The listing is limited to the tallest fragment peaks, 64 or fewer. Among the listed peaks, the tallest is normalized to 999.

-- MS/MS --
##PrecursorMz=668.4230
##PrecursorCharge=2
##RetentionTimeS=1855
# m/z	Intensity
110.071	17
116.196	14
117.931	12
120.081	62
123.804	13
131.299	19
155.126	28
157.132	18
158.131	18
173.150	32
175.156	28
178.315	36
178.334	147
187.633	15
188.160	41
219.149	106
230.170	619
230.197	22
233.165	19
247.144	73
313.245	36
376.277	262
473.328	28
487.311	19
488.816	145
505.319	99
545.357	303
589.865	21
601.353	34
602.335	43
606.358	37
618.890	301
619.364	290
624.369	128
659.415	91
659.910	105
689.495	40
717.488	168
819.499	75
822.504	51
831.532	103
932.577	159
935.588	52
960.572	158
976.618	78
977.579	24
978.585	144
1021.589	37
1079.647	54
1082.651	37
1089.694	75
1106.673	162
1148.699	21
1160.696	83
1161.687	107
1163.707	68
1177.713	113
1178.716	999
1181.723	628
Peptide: VFLK[TMT6plex]NEK[TMT6plex]
Confidence: 99%
PTMs: a TMT 6/10/11-plex tag on K4 and a TMT 6/10/11-plex tag on K7
Chemical formula: C57[13C]8H108N12[15N]2O15
Mass error: -1.0 ppm
Intensity explained: 50%
Bond coverage: 6 of 6
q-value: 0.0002
From protein: Inorganic pyrophosphatase (PPA1, Q15181)
Residues: 19-25
Order not fixed by the main ion series: none
Assigned peaks: 120.081 immonium F; 219.149 a2+; 230.170 intact tag; 247.144 b2+; 376.277 y1+; 487.311 y2-H2O+; 488.816 y4++; 505.319 y2+; 545.357 y5++; 601.353 y3-H2O+; 602.335 y3-NH3+; 618.890 y6++; 619.364 y3+; 659.415 precursor-H2O++; 659.910 precursor-NH3++; 689.495 a4+; 717.488 b4+; 831.532 b5+; 932.577 a6+; 960.572 b6+; 976.618 y4+; 1089.694 y5+

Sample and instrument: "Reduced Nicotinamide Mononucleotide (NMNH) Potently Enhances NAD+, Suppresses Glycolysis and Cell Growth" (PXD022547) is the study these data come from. Species of origin: Homo sapiens. The sample: material: cultured cells. Proteolysis was carried out with trypsin. Measured on Orbitrap Fusion Lumos (HCD).